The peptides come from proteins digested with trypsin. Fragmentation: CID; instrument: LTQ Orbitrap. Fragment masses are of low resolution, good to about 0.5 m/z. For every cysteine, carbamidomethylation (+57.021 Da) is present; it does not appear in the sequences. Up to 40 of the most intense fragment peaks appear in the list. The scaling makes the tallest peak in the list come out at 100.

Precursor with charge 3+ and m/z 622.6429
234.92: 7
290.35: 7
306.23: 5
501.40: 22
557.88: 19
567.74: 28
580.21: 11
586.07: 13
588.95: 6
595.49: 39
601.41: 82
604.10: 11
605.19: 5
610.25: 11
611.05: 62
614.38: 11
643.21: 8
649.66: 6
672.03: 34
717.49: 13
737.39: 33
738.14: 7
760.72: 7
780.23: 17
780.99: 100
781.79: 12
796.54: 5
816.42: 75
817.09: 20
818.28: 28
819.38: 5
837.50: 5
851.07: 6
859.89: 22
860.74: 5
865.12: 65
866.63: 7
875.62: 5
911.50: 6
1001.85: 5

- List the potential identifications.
    M[Oxidation]SASMDLIGQVLGKEDR (confident, 99%)

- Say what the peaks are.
  y_2 290.35
y_5 604.10
y_6 717.49
y_7 816.42
y_9^2 501.40
y_10^2 557.88
y_11^2 614.38
y_12^2 672.03
y_13^2 737.39
y_14^2 780.99
y_16^2 859.89
b_2 234.92
b_3 306.23
b_8 865.12
y_16-H2O^2 851.07
y_5+i 605.19

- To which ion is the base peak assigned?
  m/z 780.99: y_14^2, the last 14 residues (SMDLIGQVLGKEDR), charge 2+.

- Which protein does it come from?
  Iron-dicitrate transporter substrate-binding subunit (ACWI_31950, A0A1F2PDJ9, Acetobacterium wieringae), residues 164 to 180 (other genes whose proteins hold it: 2).

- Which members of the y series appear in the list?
  y2, y5, y6, y7, y9, y10, y11, y12, y13, y14 and y16.

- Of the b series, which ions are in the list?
  b2, b3 and b8.